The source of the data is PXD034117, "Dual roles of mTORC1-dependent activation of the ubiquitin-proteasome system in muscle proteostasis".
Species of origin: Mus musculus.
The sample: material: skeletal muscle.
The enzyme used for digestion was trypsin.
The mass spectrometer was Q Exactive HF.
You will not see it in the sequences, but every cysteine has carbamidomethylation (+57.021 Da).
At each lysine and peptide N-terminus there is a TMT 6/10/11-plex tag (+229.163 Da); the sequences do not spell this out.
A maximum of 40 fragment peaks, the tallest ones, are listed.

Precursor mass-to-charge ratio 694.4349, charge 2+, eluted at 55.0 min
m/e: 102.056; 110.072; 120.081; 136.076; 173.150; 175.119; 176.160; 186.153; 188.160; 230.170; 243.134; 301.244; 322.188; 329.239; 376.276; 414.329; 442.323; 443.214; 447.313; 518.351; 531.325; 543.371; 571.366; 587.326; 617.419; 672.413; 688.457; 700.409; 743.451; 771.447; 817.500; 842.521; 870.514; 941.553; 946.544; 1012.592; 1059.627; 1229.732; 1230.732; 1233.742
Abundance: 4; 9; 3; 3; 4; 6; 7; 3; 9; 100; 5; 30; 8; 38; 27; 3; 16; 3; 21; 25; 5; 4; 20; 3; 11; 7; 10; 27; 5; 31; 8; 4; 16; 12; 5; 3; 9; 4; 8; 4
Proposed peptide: VLEEAVAAK - very strong
Modified residues: only the fixed ones
Explained intensity: 85%
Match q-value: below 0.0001
Protein: Translation initiation factor eIF2B subunit alpha (Eif2b1, Q99LC8)
Location: 137-145
Taxon: Mus musculus
Order not fixed by the main ion series: none
Assignments:
m/z 102.056: immonium E
m/z 230.170: intact tag
m/z 243.134: int. LE
m/z 301.244: a1
m/z 329.239: b1
m/z 376.276: y1
m/z 414.329: a2
m/z 442.323: b2
m/z 443.214: int. LEEA
m/z 447.313: y2
m/z 518.351: y3
m/z 543.371: a3
m/z 571.366: b3
m/z 617.419: y4
m/z 672.413: a4
m/z 688.457: y5
m/z 700.409: b4
m/z 743.451: a5
m/z 771.447: b5
m/z 817.500: y6
m/z 842.521: a6
m/z 870.514: b6
m/z 941.553: b7
m/z 946.544: y7
m/z 1012.592: b8
m/z 1059.627: y8